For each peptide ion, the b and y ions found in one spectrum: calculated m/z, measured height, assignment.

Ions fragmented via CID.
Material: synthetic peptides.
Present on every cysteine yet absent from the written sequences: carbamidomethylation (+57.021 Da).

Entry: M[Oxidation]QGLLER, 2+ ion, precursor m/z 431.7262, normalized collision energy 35
175.119 <9> <y(1)>
276.101 <34> <b(2)>
304.162 <30> <y(2)>
333.123 <9> <b(3)>
417.246 <30> <y(3)>
446.207 <9> <b(4)>
530.330 <13> <y(4)>
559.291 <5> <b(5)>
587.351 <100> <y(5)>
688.333 <4> <b(6)>
715.410 <6> <y(6)>

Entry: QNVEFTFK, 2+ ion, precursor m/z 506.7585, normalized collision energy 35
294.181 <15> <y(2)>
385.708 <15> <y(6)^2>
395.229 <62> <y(3)>
542.297 <100> <y(4)>
671.340 <85> <y(5)>
770.408 <31> <y(6)>

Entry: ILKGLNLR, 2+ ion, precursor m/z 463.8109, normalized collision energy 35
175.119 <5> <y(1)>
227.175 <7> <b(2)>
288.203 <1> <y(2)>
350.727 <100> <y(6)^2>
355.270 <3> <b(3)>
402.246 <6> <y(3)>
407.269 <27> <y(7)^2>
412.292 <3> <b(4)>
515.330 <8> <y(4)>
525.376 <3> <b(5)>
572.352 <65> <y(5)>
700.446 <51> <y(6)>
752.503 <2> <b(7)>
813.531 <3> <y(7)>

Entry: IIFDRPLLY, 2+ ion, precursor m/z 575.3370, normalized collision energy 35
182.081 <5> <y(1)>
227.175 <16> <b(2)>
295.165 <4> <y(2)>
374.244 <2> <b(3)>
428.258 <3> <b(7)^2>
462.253 <3> <y(7)^2>
484.800 <26> <b(8)^2>
489.271 <1> <b(4)>
505.302 <8> <y(4)>
518.795 <2> <y(8)^2>
645.372 <9> <b(5)>
661.403 <3> <y(5)>
742.425 <4> <b(6)>
776.430 <8> <y(6)>
855.509 <12> <b(7)>
923.499 <100> <y(7)>
968.593 <20> <b(8)>
1036.583 <2> <y(8)>

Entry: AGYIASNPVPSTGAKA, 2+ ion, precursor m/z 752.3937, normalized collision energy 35
292.129 <4> <b(3)>
346.208 <2> <y(4)>
405.213 <4> <b(4)>
447.256 <5> <y(5)>
476.250 <8> <b(5)>
534.288 <3> <y(6)>
563.282 <5> <b(6)>
606.833 <4> <y(13)^2>
631.341 <100> <y(7)>
677.325 <15> <b(7)>
688.364 <2> <y(14)^2>
707.870 <1> <b(15)^2>
730.409 <3> <y(8)>
827.462 <83> <y(9)>
873.446 <49> <b(9)>
941.505 <19> <y(10)>
970.499 <2> <b(10)>
1028.537 <27> <y(11)>
1057.531 <4> <b(11)>
1099.574 <22> <y(12)>
1158.579 <3> <b(12)>
1212.658 <2> <y(13)>
1286.638 <8> <b(14)>

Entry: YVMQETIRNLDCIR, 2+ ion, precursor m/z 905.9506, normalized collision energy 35
263.139 <2> <b(2)>
394.180 <2> <b(3)>
448.234 <73> <y(3)>
511.260 <1> <b(8)^2>
522.238 <2> <b(4)>
563.261 <8> <y(4)>
568.282 <2> <b(9)^2>
580.814 <7> <y(9)^2>
624.824 <2> <b(10)^2>
645.335 <5> <y(10)^2>
651.281 <1> <b(5)>
676.345 <5> <y(5)>
682.337 <2> <b(11)^2>
709.364 <2> <y(11)^2>
752.328 <2> <b(6)>
762.353 <2> <b(12)^2>
774.885 <4> <y(12)^2>
790.388 <19> <y(6)>
818.895 <2> <b(13)^2>
824.419 <1> <y(13)^2>
865.412 <7> <b(7)>
946.489 <1> <y(7)>
1021.514 <12> <b(8)>
1135.556 <2> <b(9)>
1248.641 <6> <b(10)>
1363.667 <100> <b(11)>
1523.698 <3> <b(12)>
1636.782 <10> <b(13)>

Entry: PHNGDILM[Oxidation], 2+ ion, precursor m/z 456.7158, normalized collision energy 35
166.053 <51> <y(1)>
235.119 <5> <b(2)>
279.137 <34> <y(2)>
349.162 <1> <b(3)>
374.193 <7> <b(7)^2>
392.221 <9> <y(3)>
406.183 <2> <b(4)>
408.189 <1> <y(7)^2>
521.210 <11> <b(5)>
564.270 <2> <y(5)>
634.294 <35> <b(6)>
678.313 <3> <y(6)>
747.378 <100> <b(7)>

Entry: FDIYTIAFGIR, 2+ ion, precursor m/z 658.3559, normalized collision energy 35
263.103 <12> <b(2)>
288.203 <11> <y(2)>
345.224 <44> <y(3)>
376.187 <26> <b(3)>
492.293 <74> <y(4)>
527.308 <15> <y(9)^2>
539.250 <19> <b(4)>
563.330 <100> <y(5)>
640.298 <29> <b(5)>
676.414 <51> <y(6)>
753.382 <28> <b(6)>
777.462 <85> <y(7)>
824.419 <25> <b(7)>
940.525 <88> <y(8)>
971.487 <16> <b(8)>
1028.509 <12> <b(9)>
1053.609 <25> <y(9)>
1141.593 <16> <b(10)>
1168.636 <2> <y(10)>

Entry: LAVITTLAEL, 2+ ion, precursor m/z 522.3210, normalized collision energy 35
185.128 <5> <b(2)>
261.145 <14> <y(2)>
284.197 <19> <b(3)>
332.182 <25> <y(3)>
397.281 <52> <b(4)>
445.266 <26> <y(4)>
498.329 <36> <b(5)>
546.313 <35> <y(5)>
599.376 <25> <b(6)>
647.361 <78> <y(6)>
712.460 <35> <b(7)>
760.445 <22> <y(7)>
783.497 <40> <b(8)>
859.513 <3> <y(8)>
912.540 <100> <b(9)>
930.551 <2> <y(9)>